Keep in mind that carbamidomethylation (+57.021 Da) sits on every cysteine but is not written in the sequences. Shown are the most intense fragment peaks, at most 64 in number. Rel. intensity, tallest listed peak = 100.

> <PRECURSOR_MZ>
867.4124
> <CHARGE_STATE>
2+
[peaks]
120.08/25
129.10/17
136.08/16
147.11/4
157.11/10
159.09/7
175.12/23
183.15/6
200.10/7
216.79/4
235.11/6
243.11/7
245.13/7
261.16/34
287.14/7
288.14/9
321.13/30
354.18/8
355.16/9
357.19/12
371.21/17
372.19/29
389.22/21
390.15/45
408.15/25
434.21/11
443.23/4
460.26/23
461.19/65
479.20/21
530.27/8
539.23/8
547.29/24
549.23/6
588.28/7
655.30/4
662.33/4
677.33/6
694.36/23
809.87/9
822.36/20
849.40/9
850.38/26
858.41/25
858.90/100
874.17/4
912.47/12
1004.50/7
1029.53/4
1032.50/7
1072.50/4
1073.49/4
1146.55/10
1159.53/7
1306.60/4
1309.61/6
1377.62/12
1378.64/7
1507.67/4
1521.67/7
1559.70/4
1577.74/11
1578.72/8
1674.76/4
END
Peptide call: RAEAFSCPINYYSR, probability 0.99
Molecular formula: C76H112N22O23S | Monoisotopic mass: 1732.7991 Da | Share of listed intensity explained: 36% | Cleavages seen: 9 of 13 | Protein match: Glyoxylate/hydroxypyruvate reductase A HPR2 (HPR2, Q9CA90) | Residues: 162-175
Marked peaks:
- F immonium, 120.08
- Y immonium, 136.08
- y1-18, 157.11
- y1, 175.12
- y2-17, 245.13
- b3, 357.19
- y4, 588.28
- b11^2, 655.30
- b6, 662.33
- b7, 822.36
- precursor-18^2, 858.41
- precursor-17^2, 858.90
- y7, 912.47
- a9, 1004.50
- b9, 1032.50
- y8, 1072.50
- b10, 1146.55
- y9, 1159.53
- y10, 1306.60
- b11, 1309.61
- y11, 1377.62
- b13, 1559.70

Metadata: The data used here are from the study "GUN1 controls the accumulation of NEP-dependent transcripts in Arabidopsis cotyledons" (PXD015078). The sample was taken from Arabidopsis thaliana. The sample: strain: Col-0; genotype: wild type; material: seedlings (cotyledons); treatment: lincomycin; time: 6 days after sowing; extract: soluble protein fraction. The protease here was trypsin. MS/MS acquired on Q Exactive.